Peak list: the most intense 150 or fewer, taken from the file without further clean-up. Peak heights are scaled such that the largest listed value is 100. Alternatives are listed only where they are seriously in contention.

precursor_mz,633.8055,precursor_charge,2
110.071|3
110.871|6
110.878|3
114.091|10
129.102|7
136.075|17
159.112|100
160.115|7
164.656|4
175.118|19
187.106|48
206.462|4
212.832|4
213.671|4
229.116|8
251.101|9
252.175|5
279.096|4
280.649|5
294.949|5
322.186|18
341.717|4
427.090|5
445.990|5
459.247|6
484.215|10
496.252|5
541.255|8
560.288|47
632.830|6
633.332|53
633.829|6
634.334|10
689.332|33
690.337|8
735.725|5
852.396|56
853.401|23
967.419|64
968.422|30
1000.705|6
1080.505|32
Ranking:
- SVIDYQ(+0.98)THFR - 99%
Molecular formula: C57H83N15O18
Monoisotopic mass: 1265.6041 Da
Mass error: -6.0 ppm
Share of listed intensity explained: 76%
Bond coverage: 8 of 9
Protein match: Transmembrane emp24 domain-containing protein 7 (TMED7, Q9Y3B3)
Organism: Homo sapiens
Precursor neutral mass: 1265.596 Da
Order not fixed by the main ion series: S1-V2
Marked peaks:
110.071: imm. H
136.075: imm. Y
159.112: a2
160.115: a2 M+1
175.118: y1
187.106: b2
229.116: int(ID)
251.101: int(DY-CO)
279.096: int(DY)
322.186: y2
459.247: y3
484.215: y7++
560.288: y4
689.332: y5
690.337: y5 M+1
852.396: y6
853.401: y6 M+1
967.419: y7
968.422: y7 M+1
1080.505: y8

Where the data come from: The sample analysed here came from Homo sapiens. The sample was digested using trypsin. These are HCD spectra.